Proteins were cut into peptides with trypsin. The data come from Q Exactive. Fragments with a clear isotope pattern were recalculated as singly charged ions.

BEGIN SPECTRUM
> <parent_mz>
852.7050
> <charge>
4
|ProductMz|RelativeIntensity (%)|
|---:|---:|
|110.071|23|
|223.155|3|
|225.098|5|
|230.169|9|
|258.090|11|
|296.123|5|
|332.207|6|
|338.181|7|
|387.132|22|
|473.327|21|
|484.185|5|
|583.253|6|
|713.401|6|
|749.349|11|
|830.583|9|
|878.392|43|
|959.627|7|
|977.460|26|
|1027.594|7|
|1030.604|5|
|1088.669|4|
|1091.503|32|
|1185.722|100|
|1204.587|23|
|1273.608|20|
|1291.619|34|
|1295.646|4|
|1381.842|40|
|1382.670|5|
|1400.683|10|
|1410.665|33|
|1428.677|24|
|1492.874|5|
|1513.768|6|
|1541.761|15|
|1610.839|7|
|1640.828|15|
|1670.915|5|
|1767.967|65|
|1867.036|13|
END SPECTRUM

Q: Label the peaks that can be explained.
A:
y2	473.327
y3	830.583
y4	959.627
y5	1088.669
y6	1185.722
y8	1381.842
y10	1670.915
y11	1767.967
y12	1867.036
b5	749.349
b6	878.392
b7	977.460
b8	1091.503
b9	1204.587
b10	1291.619
b11	1428.677
b12	1541.761
b13	1640.828
y9-H2O	1492.874
b10-H2O	1273.608
b11-H2O	1410.665
a11	1400.683
a12	1513.768
int(SH)	225.098
int(PC(cam))	258.090
int(LSH)	338.181
int(PC(cam)E)	387.132
int(PC(cam)EP)	484.185
int(PC(cam)EPV)	583.253
int(PEEK(tmt))	713.401
imm. H	110.071
tag ion	230.169

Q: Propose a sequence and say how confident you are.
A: (tmt)-DTSSEEVNLSHIVPC(cam)EPVPEEK(tmt)PK(tmt)
Confidence: near certain

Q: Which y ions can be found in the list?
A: y2, y3, y4, y5, y6, y8, y10, y11 and y12.

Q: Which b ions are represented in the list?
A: b5, b6, b7, b8, b9, b10, b11, b12 and b13.

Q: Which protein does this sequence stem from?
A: Spartin (SPART, Q8N0X7), residues 391 to 414.